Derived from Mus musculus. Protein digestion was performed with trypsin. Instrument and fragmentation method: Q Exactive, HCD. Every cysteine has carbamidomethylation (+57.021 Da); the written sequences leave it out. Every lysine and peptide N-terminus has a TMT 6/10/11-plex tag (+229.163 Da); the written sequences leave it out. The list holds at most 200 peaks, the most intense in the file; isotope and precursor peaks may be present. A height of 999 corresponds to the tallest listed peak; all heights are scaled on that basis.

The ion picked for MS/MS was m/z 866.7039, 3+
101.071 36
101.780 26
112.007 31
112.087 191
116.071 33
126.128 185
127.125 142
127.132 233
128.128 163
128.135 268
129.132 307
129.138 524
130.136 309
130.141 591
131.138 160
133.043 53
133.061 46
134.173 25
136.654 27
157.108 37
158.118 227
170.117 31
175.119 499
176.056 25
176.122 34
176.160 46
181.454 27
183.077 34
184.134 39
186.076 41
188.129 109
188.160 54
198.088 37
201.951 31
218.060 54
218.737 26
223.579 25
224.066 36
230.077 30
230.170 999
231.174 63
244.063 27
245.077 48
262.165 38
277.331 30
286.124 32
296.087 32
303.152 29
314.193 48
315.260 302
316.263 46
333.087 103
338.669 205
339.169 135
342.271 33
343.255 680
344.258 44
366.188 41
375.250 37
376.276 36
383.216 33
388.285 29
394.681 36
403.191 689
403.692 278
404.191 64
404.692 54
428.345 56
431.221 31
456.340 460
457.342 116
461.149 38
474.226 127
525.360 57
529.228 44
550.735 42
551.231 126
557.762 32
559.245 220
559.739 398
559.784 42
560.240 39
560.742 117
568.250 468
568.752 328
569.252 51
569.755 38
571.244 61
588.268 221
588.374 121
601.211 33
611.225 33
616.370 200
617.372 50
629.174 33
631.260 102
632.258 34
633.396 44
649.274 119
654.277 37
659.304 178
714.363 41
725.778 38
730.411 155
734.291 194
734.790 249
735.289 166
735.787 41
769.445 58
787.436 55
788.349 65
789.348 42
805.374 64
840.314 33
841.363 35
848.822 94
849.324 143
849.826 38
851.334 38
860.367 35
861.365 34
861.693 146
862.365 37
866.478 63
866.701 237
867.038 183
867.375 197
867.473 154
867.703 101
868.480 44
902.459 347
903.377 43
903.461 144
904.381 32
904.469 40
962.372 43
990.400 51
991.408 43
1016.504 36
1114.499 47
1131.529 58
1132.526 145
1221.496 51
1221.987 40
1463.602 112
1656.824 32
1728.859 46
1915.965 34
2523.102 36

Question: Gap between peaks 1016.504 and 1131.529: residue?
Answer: Delta = 115.025; match: aspartate (D) (residue mass 115.027).

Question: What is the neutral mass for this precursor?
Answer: From (m/z − 1.00728) × 3 we get 2597.090 Da.

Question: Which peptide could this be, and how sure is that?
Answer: LLCNGDNDCGDQSDEANCRR - near certain, 99%

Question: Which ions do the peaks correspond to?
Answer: 230.17 [tag ion], 403.19 [y6^2], 343.26 [b1], 130.14 [reporter], 129.14 [reporter], 175.12 [y1], 568.25 [y9^2], 456.34 [b2], 559.74 [y9-NH3^2], 902.46 [b6], 568.75 [y9^2+i], 130.14 [reporter], 129.13 [reporter], 315.26 [a1], 403.69 [y6^2+i], 128.14 [reporter], 734.79 [y12^2+i], 866.70 [prec^3], 127.13 [reporter], 588.27 [y4-NH3], 559.25 [y9-H2O^2], 338.67 [y5^2], 616.37 [b3], 867.38 [prec^3+2i], 734.29 [y12^2], 112.09 [immonium R-NH3], 126.13 [reporter], 867.04 [prec^3+i], 659.30 [y5-NH3], 735.29 [y12^2+2i], 128.13 [reporter], 131.14 [reporter], 730.41 [b4], 903.46 [b6+i], 849.32 [y14^2+i], 127.13 [reporter], 339.17 [y5^2+i], 474.23 [y3-NH3], 588.37 [a3], 457.34 [b2+i], 1463.60 [b11], 333.09 [internal-DCG], 867.70 [prec^3+3i], 848.82 [y14^2], 788.35 [y6-NH3], 404.19 [y6^2+2i], 805.37 [y6], 231.17 [tag ion+i], 1131.53 [b8], 428.35 [a2], 787.44 [b5], 218.06 [internal-CG], 404.69 [y6^2+3i], 133.04 [immonium C(cam)], 569.25 [y9^2+2i], 990.40 [y8-NH3], 617.37 [b3+i], 245.08 [internal-DE], 314.19 [y2-NH3], 1114.50 [b8-NH3], 316.26 [a1+i], 344.26 [b1+i], 903.38 [y7-NH3], 991.41 [y8-NH3+i], 789.35 [y6-NH3+i], 735.79 [y12^2+3i], 904.47 [b6+2i], 560.24 [y9-NH3^2+i], 725.78 [y12-NH3^2], 849.83 [y14^2+2i], 461.15 [internal-CGDQ], 569.76 [y9^2+3i], 157.11 [y1-H2O], 654.28 [y11^2], 394.68 [y6-NH3^2], 101.07 [immonium Q], 1016.50 [b7], 176.12 [y1+i], 840.31 [y14-NH3^2], 904.38 [y7-NH3+i], 230.08 [internal-DN], 303.15 [y4^2]

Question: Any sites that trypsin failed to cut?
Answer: Total missed: 1 (after R19).

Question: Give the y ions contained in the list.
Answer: y1, y4, y5, y6, y9, y11, y12 and y14.